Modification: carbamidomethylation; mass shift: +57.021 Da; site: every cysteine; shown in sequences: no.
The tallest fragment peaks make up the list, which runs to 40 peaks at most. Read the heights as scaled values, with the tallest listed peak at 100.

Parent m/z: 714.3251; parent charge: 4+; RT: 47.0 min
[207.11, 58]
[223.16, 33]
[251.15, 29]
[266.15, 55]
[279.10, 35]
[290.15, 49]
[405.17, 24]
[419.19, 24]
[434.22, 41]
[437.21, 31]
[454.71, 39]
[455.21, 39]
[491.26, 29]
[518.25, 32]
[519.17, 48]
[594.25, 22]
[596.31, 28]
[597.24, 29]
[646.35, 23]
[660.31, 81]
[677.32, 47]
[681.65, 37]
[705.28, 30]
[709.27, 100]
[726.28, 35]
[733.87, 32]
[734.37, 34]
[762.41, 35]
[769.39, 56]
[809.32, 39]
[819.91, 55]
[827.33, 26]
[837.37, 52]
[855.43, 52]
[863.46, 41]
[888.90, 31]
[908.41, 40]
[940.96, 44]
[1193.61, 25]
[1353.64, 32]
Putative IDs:
1. HLDACETM[Oxidation]GNATAICSDKTGTLTTNR (99%)
Elemental formula: C112H188N36O45S3
Monoisotopic mass: 2853.2691 Da
Mass error: +0.8 ppm
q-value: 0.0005
Precursor neutral mass: 2853.271 Da
Residues whose order the peaks leave open: H1-L2, D3-A4, G9-N10, S16-K18, G20-L22, T23-R26
Fragment ions:
m/z 223.16: a2
m/z 251.15: b2
m/z 405.17: b7-H2O++
m/z 437.21: b4
m/z 491.26: y4
m/z 597.24: b5
m/z 677.32: y12++
m/z 726.28: b6
m/z 733.87: y13++
m/z 734.37: y13++ iso1
m/z 762.41: y7
m/z 769.39: y14++
m/z 809.32: b7-H2O
m/z 819.91: y15++
m/z 827.33: b7
m/z 855.43: y16++
m/z 863.46: y8
m/z 940.96: y18++
m/z 1193.61: y11
m/z 1353.64: y12

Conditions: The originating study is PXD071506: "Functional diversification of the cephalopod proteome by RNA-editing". The study's record names Homo sapiens and Doryteuthis pealeii. Proteins were proteolysed with trypsin. Fragmentation by HCD; spectra measured on Orbitrap Exploris 480.